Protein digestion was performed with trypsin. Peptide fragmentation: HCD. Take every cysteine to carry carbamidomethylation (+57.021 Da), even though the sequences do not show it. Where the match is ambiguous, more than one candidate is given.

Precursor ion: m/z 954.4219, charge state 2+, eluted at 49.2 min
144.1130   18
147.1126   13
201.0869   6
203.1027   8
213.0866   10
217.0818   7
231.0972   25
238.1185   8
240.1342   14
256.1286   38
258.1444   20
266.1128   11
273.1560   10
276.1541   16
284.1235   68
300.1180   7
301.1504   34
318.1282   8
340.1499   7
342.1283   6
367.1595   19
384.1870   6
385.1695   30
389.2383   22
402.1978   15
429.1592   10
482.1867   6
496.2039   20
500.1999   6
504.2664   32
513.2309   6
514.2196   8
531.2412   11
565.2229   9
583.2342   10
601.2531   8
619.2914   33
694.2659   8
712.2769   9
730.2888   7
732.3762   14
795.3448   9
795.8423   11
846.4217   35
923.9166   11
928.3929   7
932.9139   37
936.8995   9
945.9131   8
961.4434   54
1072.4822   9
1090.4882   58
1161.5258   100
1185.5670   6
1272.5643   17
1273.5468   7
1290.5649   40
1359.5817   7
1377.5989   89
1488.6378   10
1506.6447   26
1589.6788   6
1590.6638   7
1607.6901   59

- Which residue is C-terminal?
  K, that is, lysine.

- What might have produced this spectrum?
  (carb)-KETESEAEDNLDDLEK (prob. 0.98)

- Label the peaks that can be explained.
  a1 = 144.1130; y1 = 147.1126; int. EA = 201.0869; int. ET-CO = 203.1027; int. ET-H2O = 213.0866; int. ES = 217.0818; int. ET = 231.0972; y2-H2O = 258.1444; a2 = 273.1560; y2 = 276.1541; b2-NH3 = 284.1235; int. TES-H2O = 300.1180; b2 = 301.1504; int. TES = 318.1282; b3-H2O = 384.1870; b3-NH3 = 385.1695; y3 = 389.2383; b3 = 402.1978; y4 = 504.2664; b4-H2O = 513.2309; b4 = 531.2412; y5 = 619.2914; b6-NH3 = 730.2888; y6 = 732.3762; y14-H2O++ = 795.3448; y14-NH3++ = 795.8423; y7 = 846.4217; precursor-NH3++ = 945.9131; y8 = 961.4434; y9-H2O = 1072.4822; y9 = 1090.4882; y10 = 1161.5258; y11-H2O = 1272.5643; y11-NH3 = 1273.5468; y11 = 1290.5649; y12-H2O = 1359.5817; y12 = 1377.5989; y13-H2O = 1488.6378; y13 = 1506.6447; y14-H2O = 1589.6788; y14-NH3 = 1590.6638; y14 = 1607.6901